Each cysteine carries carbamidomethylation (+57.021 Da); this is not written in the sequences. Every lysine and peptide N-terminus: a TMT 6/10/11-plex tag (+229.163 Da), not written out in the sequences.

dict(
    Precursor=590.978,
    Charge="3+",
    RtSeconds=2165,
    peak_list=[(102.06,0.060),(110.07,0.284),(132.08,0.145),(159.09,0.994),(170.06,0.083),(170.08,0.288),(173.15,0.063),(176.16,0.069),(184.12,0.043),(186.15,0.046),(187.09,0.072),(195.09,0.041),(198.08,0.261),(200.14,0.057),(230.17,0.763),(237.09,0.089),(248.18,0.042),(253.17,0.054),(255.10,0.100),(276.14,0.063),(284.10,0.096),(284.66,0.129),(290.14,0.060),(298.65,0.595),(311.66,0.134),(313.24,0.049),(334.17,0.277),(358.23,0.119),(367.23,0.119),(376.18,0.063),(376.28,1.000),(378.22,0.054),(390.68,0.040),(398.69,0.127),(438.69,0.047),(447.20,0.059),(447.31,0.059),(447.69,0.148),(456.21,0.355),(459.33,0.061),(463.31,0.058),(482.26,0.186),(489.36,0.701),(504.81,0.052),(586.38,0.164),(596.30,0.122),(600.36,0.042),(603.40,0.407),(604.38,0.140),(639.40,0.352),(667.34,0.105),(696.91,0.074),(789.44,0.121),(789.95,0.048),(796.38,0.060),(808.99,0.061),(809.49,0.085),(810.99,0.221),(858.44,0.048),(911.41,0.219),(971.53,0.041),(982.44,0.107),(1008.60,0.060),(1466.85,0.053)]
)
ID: HDNAEDAWNLK [99%]
Formula: C72[13C]8H121N19[15N]2O24 | Monoisotopic mass: 1769.9102 Da | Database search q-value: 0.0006 | Source protein: Leucine-rich PPR motif-containing protein, mitochondrial (Lrpprc, Q6PB66) | Protein positions: 723-733 | Protein's organism: Mus musculus | Measured neutral mass: 1769.912 Da | Residues the ladder does not order: none
Annotated peaks:
102.06,immonium E
110.07,immonium H
159.09,immonium W
184.12,b1 2+
230.17,cleaved tag
290.14,b3-NH3 2+
298.65,b3 2+
334.17,b4 2+
367.23,b1
376.28,y1
398.69,b5 2+
447.20,b6-H2O 2+
447.69,b6-NH3 2+
456.21,b6 2+
482.26,b2
489.36,y2
586.38,y3-NH3
596.30,b3
603.40,y3
667.34,b4
796.38,b5
911.41,b6
982.44,b7

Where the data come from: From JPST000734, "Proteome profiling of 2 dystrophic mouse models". Taxonomy: Mus musculus. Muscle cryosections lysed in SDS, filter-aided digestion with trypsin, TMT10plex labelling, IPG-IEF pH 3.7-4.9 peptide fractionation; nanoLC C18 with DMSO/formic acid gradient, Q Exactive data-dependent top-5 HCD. Sample conditions: strain: C57BL/6 background; material: tibialis anterior muscle; health: mixed: healthy and Duchenne muscular dystrophy models; time: 16 weeks of age; multiplexed genotypes: wild type, mdx, mdx52 (3 mice each); fraction: IEF fraction 48. Digestion protease: trypsin. For these measurements the instrument was Q Exactive and fragmentation was done by HCD.